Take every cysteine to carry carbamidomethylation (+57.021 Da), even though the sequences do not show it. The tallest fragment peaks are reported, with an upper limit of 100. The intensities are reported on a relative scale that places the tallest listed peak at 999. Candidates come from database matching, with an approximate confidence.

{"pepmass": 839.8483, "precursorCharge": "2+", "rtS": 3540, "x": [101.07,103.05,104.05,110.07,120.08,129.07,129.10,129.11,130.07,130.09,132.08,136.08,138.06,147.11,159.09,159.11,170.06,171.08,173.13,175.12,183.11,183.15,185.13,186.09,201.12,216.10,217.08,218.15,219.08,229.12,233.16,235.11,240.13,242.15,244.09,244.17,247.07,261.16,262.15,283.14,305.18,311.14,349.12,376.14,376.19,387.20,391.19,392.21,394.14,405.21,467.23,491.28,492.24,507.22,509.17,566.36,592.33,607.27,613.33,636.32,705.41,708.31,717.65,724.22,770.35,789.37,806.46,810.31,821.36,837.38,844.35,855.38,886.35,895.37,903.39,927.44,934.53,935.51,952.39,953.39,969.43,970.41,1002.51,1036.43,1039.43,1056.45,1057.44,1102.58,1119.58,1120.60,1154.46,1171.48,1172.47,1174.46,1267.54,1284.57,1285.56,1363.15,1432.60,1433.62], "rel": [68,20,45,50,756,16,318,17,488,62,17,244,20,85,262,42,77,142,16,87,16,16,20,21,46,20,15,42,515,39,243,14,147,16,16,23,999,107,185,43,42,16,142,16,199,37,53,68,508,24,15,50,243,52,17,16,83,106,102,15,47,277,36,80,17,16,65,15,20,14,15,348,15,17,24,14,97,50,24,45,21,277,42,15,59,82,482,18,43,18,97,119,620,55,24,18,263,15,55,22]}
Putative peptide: DMFLDSN[Deamidated]FTDTESR
Conf.: firm
Theoretical neutral mass: 1677.6828 Da
Matched intensity: 63%
Cleavages seen: 12 of 13
Organism: Homo sapiens
Order not fixed by the main ion series: D1-M2
Explained peaks: 175.12 is y1, 262.15 is y2, 391.19 is y3, 492.24 is y4, 607.27 is y5, 708.31 is y6, 855.38 is y7, 970.41 is y8, 1057.44 is y9, 1172.47 is y10, 1285.56 is y11, 247.07 is b2, 394.14 is b3, 507.22 is b4, 837.38 is y7-18, 952.39 is y8-18, 953.39 is y8-17, 1039.43 is y9-18, 1154.46 is y10-18, 1267.54 is y11-18, 376.14 is b3-18, 219.08 is a2, 201.12 is internal-LD-28, 217.08 is internal-TD, 229.12 is internal-LD, 233.16 is internal-FL-28, 261.16 is internal-FL, 376.19 is internal-FLD, 104.05 is M immonium, 120.08 is F immonium

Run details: Organism(s): Homo sapiens. Sample conditions: tag: FLAG. Enzyme used for proteolysis: trypsin. These are HCD spectra.